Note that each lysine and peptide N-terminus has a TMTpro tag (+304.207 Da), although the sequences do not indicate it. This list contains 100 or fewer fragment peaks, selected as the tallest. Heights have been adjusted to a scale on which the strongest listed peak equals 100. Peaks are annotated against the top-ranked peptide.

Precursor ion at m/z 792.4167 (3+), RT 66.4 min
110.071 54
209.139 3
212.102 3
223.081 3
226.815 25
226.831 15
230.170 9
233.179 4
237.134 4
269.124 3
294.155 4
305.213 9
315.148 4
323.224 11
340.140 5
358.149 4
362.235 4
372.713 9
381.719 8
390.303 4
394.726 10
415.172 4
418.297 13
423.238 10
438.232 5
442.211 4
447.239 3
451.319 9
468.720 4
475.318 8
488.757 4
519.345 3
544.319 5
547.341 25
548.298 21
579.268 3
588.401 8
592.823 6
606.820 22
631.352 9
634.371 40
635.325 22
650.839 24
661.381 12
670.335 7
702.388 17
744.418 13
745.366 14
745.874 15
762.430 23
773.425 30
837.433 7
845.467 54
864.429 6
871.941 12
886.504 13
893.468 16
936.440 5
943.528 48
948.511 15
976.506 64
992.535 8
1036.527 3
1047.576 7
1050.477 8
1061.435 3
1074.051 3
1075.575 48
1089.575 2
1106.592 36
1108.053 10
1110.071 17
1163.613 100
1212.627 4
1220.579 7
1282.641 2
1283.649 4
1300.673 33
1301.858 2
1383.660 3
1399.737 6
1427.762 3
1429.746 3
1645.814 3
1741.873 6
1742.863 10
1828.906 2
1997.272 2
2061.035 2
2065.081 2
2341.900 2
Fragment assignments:
110.071  imm H
209.139  int VH-CO
212.102  int PGG
237.134  int VH
294.155  int VHG
305.213  tag ion
358.149  int HGY
390.303  a1
415.172  int HGYG
418.297  b1
442.211  int PGGMV
519.345  a2
544.319  y4
547.341  b2
579.268  int PGGMVH
606.820  b9^2
631.352  y5
634.371  b3
635.325  b10^2
650.839  y12^2
702.388  y6
745.366  b12^2
745.874  b12^2 isotope
773.425  y7
837.433  b14^2
845.467  b6
886.504  y8
943.528  y9
948.511  a7
976.506  b7
1047.576  a8
1075.575  b8
1089.575  y10-NH3
1106.592  y10
1163.613  y11
1212.627  b9
1283.649  y12-NH3
1300.673  y12
1399.737  y13
1741.873  y17
1742.863  y17 isotope
1828.906  y18
Putative peptide: LESPGGMVHGYGLAASQLQR
ID confidence: very strong
PTMs: only the fixed ones; Mass error: -4.4 ppm; Bond coverage: 14 of 19; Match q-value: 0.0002; Neutral mass: 2374.228 Da; Order taken from the database: P4-G6, Q17-R20

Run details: The protease here was trypsin. Which instrument? Orbitrap Fusion Lumos.